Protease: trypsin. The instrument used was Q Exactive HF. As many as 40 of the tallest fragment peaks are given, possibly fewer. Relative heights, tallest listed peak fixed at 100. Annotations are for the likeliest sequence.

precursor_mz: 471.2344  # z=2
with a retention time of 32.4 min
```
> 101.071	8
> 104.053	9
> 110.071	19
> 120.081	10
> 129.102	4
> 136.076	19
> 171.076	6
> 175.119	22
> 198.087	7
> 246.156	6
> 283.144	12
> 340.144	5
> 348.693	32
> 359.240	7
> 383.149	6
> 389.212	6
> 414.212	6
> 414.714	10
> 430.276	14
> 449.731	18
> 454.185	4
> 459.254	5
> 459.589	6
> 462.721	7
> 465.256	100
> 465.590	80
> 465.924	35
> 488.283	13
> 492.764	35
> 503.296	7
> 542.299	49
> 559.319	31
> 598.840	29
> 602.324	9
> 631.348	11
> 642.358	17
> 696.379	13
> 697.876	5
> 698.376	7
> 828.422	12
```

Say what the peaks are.
| m/z | ion |
|---|---|
| 175.119 | y1 +R |
| 389.212 | y3 +VD |
| 488.283 | y4 +V |
| 559.319 | y5 +A |
| 696.379 | y6 +H |
| 348.693 | y6++ |
| 414.212 | y7++ +M |
| 383.149 | b3 +(+43.01)-AMH |
| 454.185 | b4 +A |
| 542.299 | y5-NH3 |
| 462.721 | p-NH3++ |
| 340.144 | int. MHA |
| 104.053 | Imm-M |
| 110.071 | Imm-H |

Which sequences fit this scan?
(+43.01)-AMHAVVDR
Confidence in the match: 85%
Also possible: none of these (confidence 15%)